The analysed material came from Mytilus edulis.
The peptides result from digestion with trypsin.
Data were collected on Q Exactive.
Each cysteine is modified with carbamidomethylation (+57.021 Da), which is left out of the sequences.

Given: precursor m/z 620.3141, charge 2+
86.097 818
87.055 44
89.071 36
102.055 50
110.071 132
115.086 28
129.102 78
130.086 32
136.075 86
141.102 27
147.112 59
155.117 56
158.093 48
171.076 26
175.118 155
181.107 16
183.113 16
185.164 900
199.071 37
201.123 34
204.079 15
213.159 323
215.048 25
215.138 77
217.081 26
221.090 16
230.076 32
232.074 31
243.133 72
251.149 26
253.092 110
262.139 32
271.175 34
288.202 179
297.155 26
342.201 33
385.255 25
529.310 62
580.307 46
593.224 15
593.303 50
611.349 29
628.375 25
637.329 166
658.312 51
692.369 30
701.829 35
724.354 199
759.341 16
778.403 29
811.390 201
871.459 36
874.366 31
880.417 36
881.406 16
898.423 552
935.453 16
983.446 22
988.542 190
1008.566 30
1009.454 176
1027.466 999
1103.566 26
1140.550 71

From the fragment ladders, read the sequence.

At charge 2+, a precursor m/z of 620.3141 gives a neutral mass of 1238.614 Da.

y ions: C-terminus first, starting mass water plus a proton (19.018):
y1 175.118: +156.100 = R
y2 288.202: +113.084 = L/I
y4 580.307: +292.105 = perhaps E + Y (order unknown)
y5 637.329: +57.022 = G
y6 724.354: +87.025 = S
y7 811.390: +87.036 = S
y8 898.423: +87.033 = S
y9 1027.466: +129.043 = E
y10 1140.550: +113.084 = L/I
Subtract the last y ion from the whole peptide (MH+): 99.07 = V

b series | from N-terminus | start H+ (1.007):
b2 213.159: +212.152 = perhaps L/I + V (order unknown)
b3 342.201: +129.042 = E

Combined: VLESSSG<292.105>LR. These steps give only the mass of each gap. Each L may be isoleucine.

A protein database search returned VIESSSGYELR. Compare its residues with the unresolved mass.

292.105 = YE (calculated 292.106)
Whole peptide: calculated 1238.614 Da, measured 1238.614.

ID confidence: 99%
Labelled peaks:
  175.12 y1
  288.20 y2
  580.31 y4
  637.33 y5
  724.35 y6
  811.39 y7
  898.42 y8
  1027.47 y9
  1140.55 y10
  213.16 b2
  342.20 b3
  158.09 y1-NH3
  271.18 y2-NH3
  880.42 y8-H2O
  1009.45 y9-H2O
  185.16 a2
  199.07 int. ES-H2O
  215.14 int. IE-CO
  217.08 int. ES
  221.09 int. GY
  243.13 int. IE
  86.10 imm. L/I
  102.06 imm. E
  136.08 imm. Y